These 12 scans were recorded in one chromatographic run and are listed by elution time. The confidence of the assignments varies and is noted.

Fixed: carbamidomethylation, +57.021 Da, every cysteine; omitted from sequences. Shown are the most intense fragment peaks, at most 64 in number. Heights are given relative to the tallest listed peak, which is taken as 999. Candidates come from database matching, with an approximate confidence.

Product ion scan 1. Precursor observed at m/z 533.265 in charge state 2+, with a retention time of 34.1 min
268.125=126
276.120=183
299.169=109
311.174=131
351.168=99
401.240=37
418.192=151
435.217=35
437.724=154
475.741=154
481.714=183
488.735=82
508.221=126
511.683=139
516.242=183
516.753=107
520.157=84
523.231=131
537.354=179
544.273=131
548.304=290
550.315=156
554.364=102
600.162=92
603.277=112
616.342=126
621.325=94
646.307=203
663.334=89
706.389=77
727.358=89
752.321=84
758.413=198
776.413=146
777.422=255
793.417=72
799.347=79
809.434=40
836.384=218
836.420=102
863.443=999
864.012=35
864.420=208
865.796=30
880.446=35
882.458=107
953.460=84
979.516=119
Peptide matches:
- AMSIDINSSK: confident, 99%
PTMs: none | Formula: C43H76N12O17S | Theoretical neutral mass: 1064.5172 Da | Explained intensity: 32% | Bonds covered: 5 of 9 | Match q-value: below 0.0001 | Taxon: Flavobacterium johnsoniae
Peak labels:
863.443 y8
548.304 y5
646.307 y6-17
758.413 y7-18
418.192 y4-17
776.413 y7
663.334 y6
488.735 y9-18^2+
435.217 y4

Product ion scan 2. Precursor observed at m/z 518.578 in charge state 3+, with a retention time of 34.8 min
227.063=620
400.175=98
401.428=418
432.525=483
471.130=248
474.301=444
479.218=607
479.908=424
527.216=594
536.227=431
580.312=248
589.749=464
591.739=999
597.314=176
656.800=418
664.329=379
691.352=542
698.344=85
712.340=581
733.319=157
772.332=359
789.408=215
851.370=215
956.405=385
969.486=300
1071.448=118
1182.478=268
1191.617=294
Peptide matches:
- QLLQDDEDMYKR: probable, 90%
PTMs: none | Formula: C65H104N18O24S | Theoretical neutral mass: 1552.7192 Da | Explained intensity: 40% | Bonds covered: 5 of 11 | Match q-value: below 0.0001 | Taxon: Flavobacterium johnsoniae
Peak labels:
591.739 y9-17^2+
527.216 y8-18^2+
712.340 y5
536.227 y8^2+
656.800 y10^2+
956.405 y7
1182.478 y9-17
580.312 b5-18
597.314 y4
1071.448 y8

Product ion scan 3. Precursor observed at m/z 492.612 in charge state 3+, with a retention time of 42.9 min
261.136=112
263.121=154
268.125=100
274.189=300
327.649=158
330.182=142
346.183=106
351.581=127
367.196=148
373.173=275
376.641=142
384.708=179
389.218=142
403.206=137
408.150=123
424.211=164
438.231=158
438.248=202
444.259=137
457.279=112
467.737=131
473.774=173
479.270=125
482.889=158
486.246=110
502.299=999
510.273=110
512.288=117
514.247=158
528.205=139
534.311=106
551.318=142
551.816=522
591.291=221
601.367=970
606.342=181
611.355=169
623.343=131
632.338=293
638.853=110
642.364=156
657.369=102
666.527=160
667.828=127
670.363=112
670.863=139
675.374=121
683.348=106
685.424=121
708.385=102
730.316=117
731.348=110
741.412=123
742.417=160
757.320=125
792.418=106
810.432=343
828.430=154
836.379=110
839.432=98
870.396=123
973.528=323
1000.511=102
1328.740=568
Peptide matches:
- FNIKEDKVIDVR: confident, 99%
PTMs: none | Formula: C66H110N18O20 | Theoretical neutral mass: 1474.8144 Da | Explained intensity: 36% | Bonds covered: 8 of 11 | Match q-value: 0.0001
Peak labels:
502.299 y4
601.367 y5
1328.740 y11
973.528 y8
274.189 y2
632.338 b5
373.173 internal KED
438.231 b7^2+
642.364 b11-18^2+
389.218 y3
551.318 y9^2+

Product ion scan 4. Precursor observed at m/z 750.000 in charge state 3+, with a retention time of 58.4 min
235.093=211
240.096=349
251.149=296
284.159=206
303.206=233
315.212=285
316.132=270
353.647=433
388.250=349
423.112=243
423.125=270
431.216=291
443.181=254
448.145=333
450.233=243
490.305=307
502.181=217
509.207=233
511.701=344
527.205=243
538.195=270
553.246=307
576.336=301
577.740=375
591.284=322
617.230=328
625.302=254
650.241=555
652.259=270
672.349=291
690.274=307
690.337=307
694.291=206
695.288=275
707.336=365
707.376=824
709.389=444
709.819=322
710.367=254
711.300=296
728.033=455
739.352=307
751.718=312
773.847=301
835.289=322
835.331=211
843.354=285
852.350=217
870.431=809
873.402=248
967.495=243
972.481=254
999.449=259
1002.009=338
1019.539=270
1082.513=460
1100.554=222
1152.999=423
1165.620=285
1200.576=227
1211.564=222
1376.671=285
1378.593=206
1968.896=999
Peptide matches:
- MMCLNGQQGEQTYMSTLQK: probable, 90%
PTMs: only the fixed ones | Formula: C91H150N26O32S4 | Theoretical neutral mass: 2246.9792 Da | Explained intensity: 29% | Bonds covered: 7 of 18 | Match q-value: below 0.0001 | Taxon: Flavobacterium johnsoniae
Peak labels:
1968.896 y17-17
707.376 y6
870.431 y7
650.241 b5
1082.513 y9-17
707.336 y12^2+
388.250 y3
690.337 y6-17
576.336 y5
423.125 b3
1211.564 y10-17
235.093 a2
835.331 b7

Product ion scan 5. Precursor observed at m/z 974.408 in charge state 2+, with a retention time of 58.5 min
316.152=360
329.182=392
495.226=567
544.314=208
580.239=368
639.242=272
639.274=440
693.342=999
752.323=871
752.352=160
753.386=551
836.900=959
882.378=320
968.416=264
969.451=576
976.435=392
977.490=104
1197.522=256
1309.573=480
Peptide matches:
- ISDCYIESGDDCICLK: probable, 90%
PTMs: only the fixed ones | Formula: C79H126N20O31S3 | Theoretical neutral mass: 1946.8060 Da | Explained intensity: 38% | Bonds covered: 5 of 15 | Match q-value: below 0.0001 | Taxon: Flavobacterium johnsoniae
Peak labels:
693.342 y5
752.323 b6
1309.573 y11
316.152 b3
639.242 b5
968.416 b8

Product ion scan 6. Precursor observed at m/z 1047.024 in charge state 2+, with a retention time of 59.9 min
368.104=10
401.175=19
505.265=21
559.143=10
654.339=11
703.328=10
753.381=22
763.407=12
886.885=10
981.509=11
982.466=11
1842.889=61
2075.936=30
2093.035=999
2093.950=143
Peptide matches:
- LHPNEGIVQMAGVEDNLEK: possible, 60%
- other: possible, 40%
Peak labels:
2093.035 precursor
1842.889 y17

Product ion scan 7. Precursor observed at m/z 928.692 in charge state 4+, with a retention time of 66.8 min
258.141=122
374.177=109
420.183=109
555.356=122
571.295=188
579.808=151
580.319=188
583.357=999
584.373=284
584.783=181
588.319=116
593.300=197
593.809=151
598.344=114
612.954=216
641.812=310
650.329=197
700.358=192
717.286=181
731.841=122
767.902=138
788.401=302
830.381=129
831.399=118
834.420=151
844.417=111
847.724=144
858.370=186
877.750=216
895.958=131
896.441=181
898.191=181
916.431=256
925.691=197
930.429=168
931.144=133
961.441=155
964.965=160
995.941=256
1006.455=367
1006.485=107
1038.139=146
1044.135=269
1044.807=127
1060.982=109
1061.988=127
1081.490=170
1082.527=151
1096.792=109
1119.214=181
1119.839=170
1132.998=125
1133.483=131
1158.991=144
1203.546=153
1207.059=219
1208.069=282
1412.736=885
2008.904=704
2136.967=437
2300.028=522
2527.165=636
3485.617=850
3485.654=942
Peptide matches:
- NINKLPNNNYNLYQSSYVEYNWSNNFKNEK: probable, 90%
PTMs: none | Formula: C166H239N45O53 | Theoretical neutral mass: 3710.7390 Da | Explained intensity: 40% | Bonds covered: 8 of 29 | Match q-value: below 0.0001 | Taxon: Flavobacterium johnsoniae
Peak labels:
583.357 b5
1412.736 b12
2008.904 y16
2527.165 y20
2300.028 y18
2136.967 y17
641.812 b11-17^2+
788.401 b13^2+
1208.069 b20-17^2+
995.941 y16-18^2+
1207.059 y19^2+
593.300 b10^2+
650.329 b11^2+
1081.490 y26^3+
961.441 y15^2+

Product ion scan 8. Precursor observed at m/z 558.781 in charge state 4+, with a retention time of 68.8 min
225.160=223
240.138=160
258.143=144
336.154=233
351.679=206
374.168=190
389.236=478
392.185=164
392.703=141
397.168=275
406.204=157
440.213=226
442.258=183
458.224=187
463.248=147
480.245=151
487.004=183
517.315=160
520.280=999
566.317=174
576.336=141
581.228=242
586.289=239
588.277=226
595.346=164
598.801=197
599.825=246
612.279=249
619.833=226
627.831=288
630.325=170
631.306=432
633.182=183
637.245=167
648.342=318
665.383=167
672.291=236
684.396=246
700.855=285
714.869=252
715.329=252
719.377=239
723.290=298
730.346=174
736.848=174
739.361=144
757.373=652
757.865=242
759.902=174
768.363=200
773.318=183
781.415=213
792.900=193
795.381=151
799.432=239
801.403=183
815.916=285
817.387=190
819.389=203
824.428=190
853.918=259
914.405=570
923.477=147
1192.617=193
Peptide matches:
- AKEEQEAEKLIEDAQMLEK: probable, 90%
PTMs: none | Formula: C94H158N24O36S | Theoretical neutral mass: 2231.0991 Da | Explained intensity: 35% | Bonds covered: 7 of 18 | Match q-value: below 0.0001 | Taxon: Flavobacterium johnsoniae
Peak labels:
520.280 y4
757.373 b13^2+
389.236 y3
631.306 y5-17
648.342 y5
714.869 y12-18^2+
715.329 b6
586.289 b5
719.377 y6
440.213 b4-18
351.679 y6-17^2+
768.363 b7-18
792.900 b14^2+
817.387 y7-17
458.224 b4
630.325 y5-18
258.143 y2-18

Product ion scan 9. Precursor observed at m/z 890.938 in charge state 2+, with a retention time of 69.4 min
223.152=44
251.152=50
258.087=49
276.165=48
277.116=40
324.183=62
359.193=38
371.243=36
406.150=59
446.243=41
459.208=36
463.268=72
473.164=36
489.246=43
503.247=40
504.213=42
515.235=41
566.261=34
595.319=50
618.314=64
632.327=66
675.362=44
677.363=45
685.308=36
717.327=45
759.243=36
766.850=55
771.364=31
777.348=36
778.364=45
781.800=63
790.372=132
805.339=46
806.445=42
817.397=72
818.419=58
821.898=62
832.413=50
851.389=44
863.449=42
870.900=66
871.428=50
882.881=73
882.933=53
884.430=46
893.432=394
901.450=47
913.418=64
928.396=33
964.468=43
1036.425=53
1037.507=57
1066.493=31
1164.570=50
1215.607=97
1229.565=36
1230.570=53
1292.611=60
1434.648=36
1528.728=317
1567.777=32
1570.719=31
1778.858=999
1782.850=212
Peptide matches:
- LVFEEFAQANENIEK: probable, 90%
PTMs: none | Formula: C80H121N19O27 | Theoretical neutral mass: 1779.8679 Da | Explained intensity: 7% | Bonds covered: 4 of 14 | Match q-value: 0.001
Peak labels:
817.397 y7
632.327 y5
618.314 b5
1292.611 y11
818.419 b7-18
964.468 b8

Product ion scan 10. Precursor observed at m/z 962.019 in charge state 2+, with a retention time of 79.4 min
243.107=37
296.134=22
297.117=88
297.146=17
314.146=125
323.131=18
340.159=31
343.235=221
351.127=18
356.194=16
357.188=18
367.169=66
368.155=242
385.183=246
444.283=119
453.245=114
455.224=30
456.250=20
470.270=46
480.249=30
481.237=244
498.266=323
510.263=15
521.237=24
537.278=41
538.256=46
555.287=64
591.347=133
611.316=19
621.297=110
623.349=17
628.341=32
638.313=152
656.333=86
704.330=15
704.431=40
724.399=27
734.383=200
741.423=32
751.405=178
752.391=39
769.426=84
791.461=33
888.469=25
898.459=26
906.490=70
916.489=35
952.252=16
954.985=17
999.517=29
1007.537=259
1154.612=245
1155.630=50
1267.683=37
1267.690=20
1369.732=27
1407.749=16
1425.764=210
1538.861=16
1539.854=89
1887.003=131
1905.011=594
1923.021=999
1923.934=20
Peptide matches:
- QNAAIGTIFTDSIFTPVK: confident, 99%
PTMs: none | Formula: C88H139N21O27 | Theoretical neutral mass: 1922.0149 Da | Explained intensity: 74% | Bonds covered: 14 of 17 | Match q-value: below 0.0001 | Taxon: Flavobacterium johnsoniae
Peak labels:
1923.021 precursor
498.266 b5
1007.537 y9
385.183 b4
1154.612 y10
481.237 b5-17
368.155 b4-17
343.235 y3
1425.764 y13
751.405 b8-18
638.313 b7-18
591.347 y5
314.146 b3
444.283 y4
297.117 b3-17
656.333 b7
769.426 b8
906.490 y8
367.169 b4-18
555.287 b6
470.270 a5
538.256 b6-17
537.278 b6-18
704.431 y6
752.391 b8-17
243.107 b2
916.489 b9
791.461 y7
741.423 a8
628.341 a7
480.249 b5-18
999.517 b10-18
888.469 y8-18
296.134 b3-18
1267.690 y11
357.188 a4
1407.749 y13-18
1538.861 y14

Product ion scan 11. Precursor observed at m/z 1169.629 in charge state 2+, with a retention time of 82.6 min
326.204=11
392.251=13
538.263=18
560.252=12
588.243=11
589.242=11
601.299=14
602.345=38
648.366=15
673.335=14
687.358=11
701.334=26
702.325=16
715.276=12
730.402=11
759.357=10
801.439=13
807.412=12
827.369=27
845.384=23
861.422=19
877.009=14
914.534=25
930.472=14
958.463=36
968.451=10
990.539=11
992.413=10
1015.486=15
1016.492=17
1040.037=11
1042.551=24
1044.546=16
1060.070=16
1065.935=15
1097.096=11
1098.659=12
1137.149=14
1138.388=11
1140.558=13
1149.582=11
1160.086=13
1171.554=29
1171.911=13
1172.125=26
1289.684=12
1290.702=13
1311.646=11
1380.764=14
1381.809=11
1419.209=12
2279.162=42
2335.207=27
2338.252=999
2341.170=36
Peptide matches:
- YGGFYLGSIGGPAAILAQDNILK: probable, 90%
PTMs: none | Formula: C109H168N26O31 | Theoretical neutral mass: 2337.2369 Da | Explained intensity: 69% | Bonds covered: 11 of 22 | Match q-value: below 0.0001
Peak labels:
2338.252 precursor
602.345 y5
958.463 b9
827.369 b8-18
701.334 b6
914.534 y8
845.384 b8
1016.492 b10 isotope
1015.486 b10
930.472 a9
1380.764 y14
673.335 a6
801.439 y7
1098.659 y10
560.252 a5
730.402 y6
1311.646 b14
588.243 b5

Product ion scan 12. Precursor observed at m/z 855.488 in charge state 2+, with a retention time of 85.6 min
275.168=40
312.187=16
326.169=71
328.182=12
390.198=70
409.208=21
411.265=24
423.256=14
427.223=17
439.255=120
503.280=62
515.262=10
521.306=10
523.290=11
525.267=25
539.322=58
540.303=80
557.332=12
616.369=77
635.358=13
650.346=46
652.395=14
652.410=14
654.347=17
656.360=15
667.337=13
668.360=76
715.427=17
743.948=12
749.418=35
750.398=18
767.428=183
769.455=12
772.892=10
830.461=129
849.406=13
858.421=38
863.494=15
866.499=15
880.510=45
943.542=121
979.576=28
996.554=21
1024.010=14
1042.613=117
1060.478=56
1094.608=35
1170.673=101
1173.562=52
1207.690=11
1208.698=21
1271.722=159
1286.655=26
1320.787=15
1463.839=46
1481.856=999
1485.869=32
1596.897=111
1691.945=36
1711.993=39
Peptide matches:
- IDPITQVLDVILDQK: confident, 99%
PTMs: none | Formula: C77H132N18O25 | Theoretical neutral mass: 1708.9611 Da | Explained intensity: 81% | Bonds covered: 13 of 14 | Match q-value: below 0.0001 | Taxon: Flavobacterium johnsoniae
Peak labels:
1481.856 y13
767.428 b7
1271.722 y11
830.461 y7
943.542 y8
439.255 b4
1042.613 y9
1596.897 y14
1170.673 y10
540.303 b5
616.369 y5
668.360 b6
326.169 b3
390.198 y3
503.280 y4
539.322 internal PITQV
650.346 b6-18
1463.839 y13-18
880.510 b8
275.168 y2
1094.608 b10
749.418 b7-18
750.398 b7-17
715.427 y6
863.494 b8-17
1320.787 b12
1207.690 b11

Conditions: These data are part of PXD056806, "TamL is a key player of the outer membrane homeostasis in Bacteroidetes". Biological source: Flavobacterium johnsoniae. Recorded for this sample: medium: CYE medium. The protein sample was treated with trypsin for digestion. Acquired on timsTOF Pro.